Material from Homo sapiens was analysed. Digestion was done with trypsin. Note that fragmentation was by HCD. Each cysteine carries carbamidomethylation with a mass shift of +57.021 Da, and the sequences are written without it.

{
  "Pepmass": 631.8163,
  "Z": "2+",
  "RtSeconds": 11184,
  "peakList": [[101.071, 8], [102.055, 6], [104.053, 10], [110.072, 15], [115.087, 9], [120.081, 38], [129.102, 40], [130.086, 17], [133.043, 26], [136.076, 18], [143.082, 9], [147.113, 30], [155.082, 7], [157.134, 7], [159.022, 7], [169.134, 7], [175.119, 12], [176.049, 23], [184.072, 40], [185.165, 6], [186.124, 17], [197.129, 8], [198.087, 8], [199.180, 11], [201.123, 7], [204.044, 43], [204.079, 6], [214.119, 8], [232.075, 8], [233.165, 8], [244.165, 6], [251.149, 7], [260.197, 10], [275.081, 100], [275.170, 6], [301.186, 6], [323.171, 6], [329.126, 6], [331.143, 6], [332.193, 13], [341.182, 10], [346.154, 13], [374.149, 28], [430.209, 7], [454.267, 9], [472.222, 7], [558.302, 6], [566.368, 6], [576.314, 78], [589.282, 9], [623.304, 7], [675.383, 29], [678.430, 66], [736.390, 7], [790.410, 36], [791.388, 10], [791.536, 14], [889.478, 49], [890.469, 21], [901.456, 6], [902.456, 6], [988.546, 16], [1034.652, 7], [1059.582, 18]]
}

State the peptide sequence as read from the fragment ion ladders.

At charge 2+, a precursor m/z of 631.8163 gives a neutral mass of 1261.618 Da.

y ions in order from the C-terminus, measured from water plus a proton (19.018):
y1 147.113: +128.095 = K
y? 275.170: +128.057 = possibly Q, or A + G (order not shown)
y? 332.193: +57.023 = G
y? 576.314: +244.121 = possibly F + P, or L/I + M (order not shown)
y? 675.383: +99.069 = V
y? 790.410: +115.027 = D
y? 889.478: +99.068 = V
y? 988.546: +99.068 = V
y? 1059.582: +71.036 = A
How far from the last y ion to MH+? 203.04 = C(+57.02) with the terminal +43.01

b series, read from the N-terminus, beginning at a proton (1.007):
b1 204.044: +203.037 = C(+57.02) with the terminal +43.01
b2 275.081: +71.037 = A
b3 374.149: +99.068 = V

Combined: [+43.0058]-CAVVDV<gap 244.121>G<gap 128.057>K. These steps give only the mass of each gap.

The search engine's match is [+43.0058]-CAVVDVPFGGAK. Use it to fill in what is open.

- PF: calculated 244.121, observed 244.121
- GA: calculated 128.059, observed 128.057
Peptide mass: 1261.613 Da (calculated).

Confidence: 0.99
Assigned peaks: 120.081 is imm. F | 129.102 is y1-H2O | 130.086 is y1-NH3 | 133.043 is imm. C(cam) | 147.113 is y1 | 169.134 is internal VP-CO | 176.049 is a1 | 197.129 is internal VP | 201.123 is y2-NH3 | 204.044 is b1 | 275.081 is b2 | 275.170 is y3 | 332.193 is y4 | 346.154 is a3 | 374.149 is b3 | 430.209 is internal PFGGA | 576.314 is y6 | 623.304 is precursor-NH3(2+) | 675.383 is y7 | 790.410 is y8 | 889.478 is y9 | 988.546 is y10 | 1059.582 is y11